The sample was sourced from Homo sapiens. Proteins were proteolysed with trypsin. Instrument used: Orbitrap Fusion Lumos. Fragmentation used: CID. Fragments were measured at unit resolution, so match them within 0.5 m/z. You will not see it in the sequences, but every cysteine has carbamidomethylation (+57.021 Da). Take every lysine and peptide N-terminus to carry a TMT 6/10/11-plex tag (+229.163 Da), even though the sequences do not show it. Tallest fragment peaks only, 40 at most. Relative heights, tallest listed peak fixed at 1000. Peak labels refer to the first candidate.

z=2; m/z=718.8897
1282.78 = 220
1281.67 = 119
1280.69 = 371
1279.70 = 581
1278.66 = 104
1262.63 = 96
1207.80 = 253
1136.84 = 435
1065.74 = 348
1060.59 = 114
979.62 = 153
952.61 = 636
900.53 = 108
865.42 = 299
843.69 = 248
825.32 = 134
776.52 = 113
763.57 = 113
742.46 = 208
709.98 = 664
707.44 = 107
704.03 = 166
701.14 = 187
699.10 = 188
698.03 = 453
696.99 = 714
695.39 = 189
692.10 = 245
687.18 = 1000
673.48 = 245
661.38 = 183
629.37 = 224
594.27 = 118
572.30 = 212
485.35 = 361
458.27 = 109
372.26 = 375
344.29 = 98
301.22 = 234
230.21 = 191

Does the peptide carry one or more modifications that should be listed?
None.

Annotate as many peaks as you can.
301.22 [b1]; 344.29 [a2]; 372.26 [b2]; 485.35 [b3]; 572.30 [b4]; 594.27 [y5]; 629.37 [b5]; 695.39 [y6]; 709.98 [p-H2O++]; 742.46 [b6]; 865.42 [y8]; 900.53 [b8]; 952.61 [y9]; 1060.59 [b9]; 1065.74 [y10]; 1136.84 [y11]; 1262.63 [b11]

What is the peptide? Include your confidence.
* AALSGLTGCTTR	near certain

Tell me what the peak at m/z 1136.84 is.
The peak at m/z 1136.84 is assigned to y11, which represents the last 11 residues (ALSGLTGCTTR), charge 1+.

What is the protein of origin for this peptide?
IgGFc-binding protein (FCGBP, Q9Y6R7), residues 5139 to 5150.

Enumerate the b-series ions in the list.
b1, b2, b3, b4, b5, b6, b8, b9 and b11.